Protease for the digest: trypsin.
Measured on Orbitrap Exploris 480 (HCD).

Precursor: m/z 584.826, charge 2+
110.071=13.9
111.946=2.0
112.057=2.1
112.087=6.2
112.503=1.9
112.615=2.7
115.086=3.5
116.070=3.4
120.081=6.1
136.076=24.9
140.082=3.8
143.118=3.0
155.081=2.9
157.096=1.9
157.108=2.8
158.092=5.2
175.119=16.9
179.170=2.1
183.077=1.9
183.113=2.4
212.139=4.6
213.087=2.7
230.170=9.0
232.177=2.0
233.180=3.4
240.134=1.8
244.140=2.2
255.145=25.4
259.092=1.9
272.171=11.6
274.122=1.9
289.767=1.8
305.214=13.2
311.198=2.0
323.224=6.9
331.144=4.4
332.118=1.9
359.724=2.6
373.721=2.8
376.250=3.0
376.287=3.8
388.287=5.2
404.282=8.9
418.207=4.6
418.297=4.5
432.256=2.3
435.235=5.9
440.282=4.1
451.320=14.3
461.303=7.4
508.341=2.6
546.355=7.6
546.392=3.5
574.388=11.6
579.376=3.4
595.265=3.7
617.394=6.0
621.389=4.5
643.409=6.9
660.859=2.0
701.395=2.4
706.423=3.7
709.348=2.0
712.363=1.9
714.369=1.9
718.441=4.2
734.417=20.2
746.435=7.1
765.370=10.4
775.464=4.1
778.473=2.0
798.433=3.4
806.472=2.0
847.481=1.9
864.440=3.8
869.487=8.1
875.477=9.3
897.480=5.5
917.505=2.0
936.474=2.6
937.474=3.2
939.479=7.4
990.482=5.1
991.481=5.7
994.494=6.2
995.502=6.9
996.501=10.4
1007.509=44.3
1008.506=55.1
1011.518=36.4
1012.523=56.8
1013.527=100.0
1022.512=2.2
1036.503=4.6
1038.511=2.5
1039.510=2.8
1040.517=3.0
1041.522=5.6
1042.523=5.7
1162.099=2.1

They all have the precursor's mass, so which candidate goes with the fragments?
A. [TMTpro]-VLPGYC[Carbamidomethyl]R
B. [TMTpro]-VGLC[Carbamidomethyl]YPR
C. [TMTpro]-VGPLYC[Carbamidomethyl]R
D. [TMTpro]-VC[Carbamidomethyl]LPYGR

Which one? B, [TMTpro]-VGLC[Carbamidomethyl]YPR. Looking at matched b and y ions, we get 3 for A, 10 for B, 4 for C and 3 for D.

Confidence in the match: near certain
Peak identities:
- immonium R-NH3, 112.087
- immonium Y, 136.076
- y1-H2O, 157.108
- y1-NH3, 158.092
- y1, 175.119
- y2-NH3, 255.145
- y2, 272.171
- tag ion, 305.214
- int. GLC[Carbamidomethyl], 331.144
- a1, 376.287
- b1, 404.282
- y3-NH3, 418.207
- y3, 435.235
- b2, 461.303
- a3, 546.392
- b3, 574.388
- y4, 595.265
- a4, 706.423
- b4, 734.417
- y6, 765.370
- a5, 869.487
- b5, 897.480